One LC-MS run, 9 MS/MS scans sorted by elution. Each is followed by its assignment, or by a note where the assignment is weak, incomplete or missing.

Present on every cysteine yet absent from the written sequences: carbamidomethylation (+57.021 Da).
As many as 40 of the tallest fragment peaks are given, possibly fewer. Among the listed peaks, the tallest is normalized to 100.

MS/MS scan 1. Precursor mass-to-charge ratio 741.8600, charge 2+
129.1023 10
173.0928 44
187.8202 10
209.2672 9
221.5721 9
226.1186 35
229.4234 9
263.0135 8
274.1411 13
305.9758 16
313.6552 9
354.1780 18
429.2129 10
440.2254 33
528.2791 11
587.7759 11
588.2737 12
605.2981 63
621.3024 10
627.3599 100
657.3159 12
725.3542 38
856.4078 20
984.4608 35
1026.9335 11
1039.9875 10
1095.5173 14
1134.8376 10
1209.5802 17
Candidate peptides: {"TATPQQAQEVH(ox)EK": "70%"}
Neutral mass: 1481.705 Da
Identified fragments:
y3	429.2129
y4	528.2791
y5	657.3159
y7	856.4078
y8	984.4608
y10	1209.5802
y10^2	605.2981
b2	173.0928
b3	274.1411
y1-H2O	129.1023
y9-NH3	1095.5173
int(PQQ)	354.1780

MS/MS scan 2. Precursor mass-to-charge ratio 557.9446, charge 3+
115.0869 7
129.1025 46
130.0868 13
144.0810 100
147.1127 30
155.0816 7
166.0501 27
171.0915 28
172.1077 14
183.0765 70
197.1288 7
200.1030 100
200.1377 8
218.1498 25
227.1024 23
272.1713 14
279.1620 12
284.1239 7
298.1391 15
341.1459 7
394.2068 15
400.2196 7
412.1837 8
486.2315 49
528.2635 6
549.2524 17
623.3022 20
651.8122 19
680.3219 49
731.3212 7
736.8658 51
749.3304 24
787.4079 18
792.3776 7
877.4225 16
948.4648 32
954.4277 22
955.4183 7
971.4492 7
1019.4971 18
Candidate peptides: {"AQLGGPEAAKSDET(fo)AAK": "50%", "AQLGGPEAAKS(fo)DETAAK": "35%"}
The doubt is over which residue is modified.
Species: Homo sapiens
Neutral mass: 1670.812 Da
Identified fragments (best match):
y1	147.1127
y2	218.1498
y7	749.3304
y8	877.4225
y9	948.4648
y10	1019.4971
y12^2	623.3022
y13^2	651.8122
y14^2	680.3219
y15^2	736.8658
b2	200.1030
y1-H2O	129.1025
y1-NH3	130.0868
y2-H2O	200.1377
y4-H2O	400.2196
y7-H2O	731.3212
y16-NH3^2	792.3776
b2-NH3	183.0765
a2	172.1077
int(GP)	155.0816
int(PE)	227.1024
int(GPE)	284.1239
int(PEA)	298.1391
int(GGPE)	341.1459

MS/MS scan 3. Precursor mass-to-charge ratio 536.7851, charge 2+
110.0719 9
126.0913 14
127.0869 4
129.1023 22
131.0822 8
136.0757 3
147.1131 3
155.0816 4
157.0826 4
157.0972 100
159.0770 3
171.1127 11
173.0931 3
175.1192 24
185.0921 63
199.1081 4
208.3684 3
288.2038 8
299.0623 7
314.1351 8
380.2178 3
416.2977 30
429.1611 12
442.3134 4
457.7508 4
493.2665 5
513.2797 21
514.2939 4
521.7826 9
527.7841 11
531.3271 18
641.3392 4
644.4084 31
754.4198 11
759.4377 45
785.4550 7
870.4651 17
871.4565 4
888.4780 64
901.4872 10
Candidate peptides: {"(+26)-SAEDLDKLR": "55%"}
Neutral mass: 1071.556 Da
Identified fragments:
y1	175.1192
y2	288.2038
y3	416.2977
y4	531.3271
y5	644.4084
y6	759.4377
y6^2	380.2178
y7	888.4780
b2	185.0921
b3	314.1351
b4	429.1611
y4-NH3	514.2939
y7-H2O	870.4651
y7-NH3	871.4565
a2	157.0972
precursor-H2O^2	527.7841

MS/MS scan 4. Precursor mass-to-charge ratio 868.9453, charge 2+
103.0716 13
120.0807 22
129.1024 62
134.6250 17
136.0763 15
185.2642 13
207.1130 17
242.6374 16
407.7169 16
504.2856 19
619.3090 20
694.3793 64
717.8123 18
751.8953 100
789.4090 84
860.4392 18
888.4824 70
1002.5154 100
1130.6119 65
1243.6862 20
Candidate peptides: {"SFN(deam)GSLKNVAVDELSR": "90%"}
Monoisotopic mass: 1735.8741 Da
Precursor error: +1.1 ppm
Species: Homo sapiens
Neutral mass: 1735.876 Da
Identified fragments:
y4	504.2856
y5	619.3090
y7	789.4090
y8	888.4824
y9	1002.5154
y10	1130.6119
y11	1243.6862
y13^2	694.3793
y14^2	751.8953
a2	207.1130
precursor-NH3^2	860.4392
imm(F)	120.0807

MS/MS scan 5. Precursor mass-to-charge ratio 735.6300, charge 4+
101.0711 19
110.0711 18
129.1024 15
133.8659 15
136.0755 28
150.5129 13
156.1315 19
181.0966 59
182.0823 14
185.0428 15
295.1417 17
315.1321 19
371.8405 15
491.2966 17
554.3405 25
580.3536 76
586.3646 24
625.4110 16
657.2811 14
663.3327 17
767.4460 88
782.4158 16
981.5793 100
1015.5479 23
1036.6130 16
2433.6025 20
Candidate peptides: {"IRVNAVNPTVVMTSMGQATWSDPHKAK as its M+1 isotope": "60%"}
Neutral mass: 2938.491 Da (M+1 peak)
Identified fragments:
y5	580.3536
y7	782.4158
y12^2	663.3327
b5	554.3405
b7	767.4460
y1-H2O	129.1024
imm(Q)	101.0711
imm(H)	110.0711

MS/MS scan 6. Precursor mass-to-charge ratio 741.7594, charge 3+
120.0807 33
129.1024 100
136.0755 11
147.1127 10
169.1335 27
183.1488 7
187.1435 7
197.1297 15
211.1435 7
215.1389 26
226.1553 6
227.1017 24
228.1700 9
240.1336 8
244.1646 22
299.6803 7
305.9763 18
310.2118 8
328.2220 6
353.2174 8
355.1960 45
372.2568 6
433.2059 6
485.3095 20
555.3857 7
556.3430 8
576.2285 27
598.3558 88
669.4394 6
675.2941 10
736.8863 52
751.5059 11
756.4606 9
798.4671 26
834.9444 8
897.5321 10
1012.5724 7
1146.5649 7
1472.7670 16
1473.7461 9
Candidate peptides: {"VKTLLPVPSFEDVSIPEKPK": "99%"}
Monoisotopic mass: 2222.2562 Da
Precursor error: +0.1 ppm
Species: Homo sapiens
Neutral mass: 2222.256 Da
Identified fragments:
y1	147.1127
y2	244.1646
y3	372.2568
y5	598.3558
y5^2	299.6803
y7	798.4671
y8	897.5321
y9	1012.5724
y13	1472.7670
y13^2	736.8863
y15^2	834.9444
b2	228.1700
b5	555.3857
b7	751.5059
y1-H2O	129.1024
y2-H2O	226.1553
b2-NH3	211.1435
int(PV-CO)	169.1335
int(TL-CO)	187.1435
int(PV)	197.1297
int(TL)	215.1389
int(PE)	227.1017
int(LPV)	310.2118
int(TLL)	328.2220
int(PEK)	355.1960
int(PSFED)	576.2285
int(PSFEDV)	675.2941
imm(F)	120.0807

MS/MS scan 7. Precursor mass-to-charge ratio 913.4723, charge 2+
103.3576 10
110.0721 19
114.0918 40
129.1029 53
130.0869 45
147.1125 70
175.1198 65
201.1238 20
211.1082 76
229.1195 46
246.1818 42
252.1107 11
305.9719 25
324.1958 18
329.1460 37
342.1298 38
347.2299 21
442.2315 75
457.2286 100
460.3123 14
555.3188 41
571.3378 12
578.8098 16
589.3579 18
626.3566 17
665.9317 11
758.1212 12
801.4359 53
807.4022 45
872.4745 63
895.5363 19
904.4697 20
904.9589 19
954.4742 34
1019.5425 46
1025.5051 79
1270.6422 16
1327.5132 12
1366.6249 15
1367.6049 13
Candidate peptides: {"(ac)-VSLDVNHFAPDELTVK": "85%"}
Monoisotopic mass: 1824.9258 Da
Precursor error: +2.3 ppm
Species: Homo sapiens
Neutral mass: 1824.930 Da
Identified fragments:
y1	147.1125
y2	246.1818
y3	347.2299
y4	460.3123
y5	589.3579
y7	801.4359
y8	872.4745
y9	1019.5425
y10^2	578.8098
y11	1270.6422
b2	229.1195
b4	457.2286
b7	807.4022
b8	954.4742
b9	1025.5051
b12	1366.6249
y1-H2O	129.1029
y1-NH3	130.0869
y5-H2O	571.3378
b2-H2O	211.1082
b3-H2O	324.1958
a1	114.0918
a2	201.1238
precursor-H2O^2	904.4697
precursor-NH3^2	904.9589
int(NH)	252.1107
int(DVN)	329.1460
int(PDE)	342.1298
int(LDVN)	442.2315
imm(H)	110.0721

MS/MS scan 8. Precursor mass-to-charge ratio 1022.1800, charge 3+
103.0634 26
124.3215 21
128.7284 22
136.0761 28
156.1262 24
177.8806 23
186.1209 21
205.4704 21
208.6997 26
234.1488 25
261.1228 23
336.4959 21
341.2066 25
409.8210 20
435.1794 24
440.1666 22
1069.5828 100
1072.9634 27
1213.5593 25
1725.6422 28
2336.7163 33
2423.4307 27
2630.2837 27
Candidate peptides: {"VN(deam)GELRQEGETSSM(ox)IFSIPYIISYVSK": "45%", "VNGELRQEGETSSM(ox)IFSIPYIISYVSK as its M+1 isotope": "10%"}
Deamidation and a 13C precursor both add about 1 Da.
Neutral mass: 3063.518 Da
Identified fragments (best match):
y2	234.1488
y9	1069.5828
imm(Y)	136.0761

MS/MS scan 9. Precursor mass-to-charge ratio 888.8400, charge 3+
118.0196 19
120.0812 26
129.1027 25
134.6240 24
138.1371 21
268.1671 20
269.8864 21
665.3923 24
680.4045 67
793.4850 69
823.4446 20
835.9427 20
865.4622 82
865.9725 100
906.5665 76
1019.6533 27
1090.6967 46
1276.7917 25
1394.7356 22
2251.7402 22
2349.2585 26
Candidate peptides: {"VPALKDGDFTLTESVAILLYLTRK as its M+1 isotope": "90%"}
Monoisotopic mass: 2662.4946 Da
Species: Homo sapiens
Neutral mass: 2663.498 Da (M+1 peak)
Identified fragments:
y5	680.4045
y6	793.4850
y7	906.5665
y8	1019.6533
y9	1090.6967
y11	1276.7917
b3	268.1671
y1-H2O	129.1027
imm(F)	120.0812

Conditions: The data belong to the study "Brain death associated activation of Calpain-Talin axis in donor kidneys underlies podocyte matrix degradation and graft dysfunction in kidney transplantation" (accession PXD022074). Species: Homo sapiens. Conditions of this sample: run type: fraction series; material: kidney cortex biopsy, pooled; fraction: gel slice 19. Digest: trypsin. Instrument of acquisition: Q Exactive HF.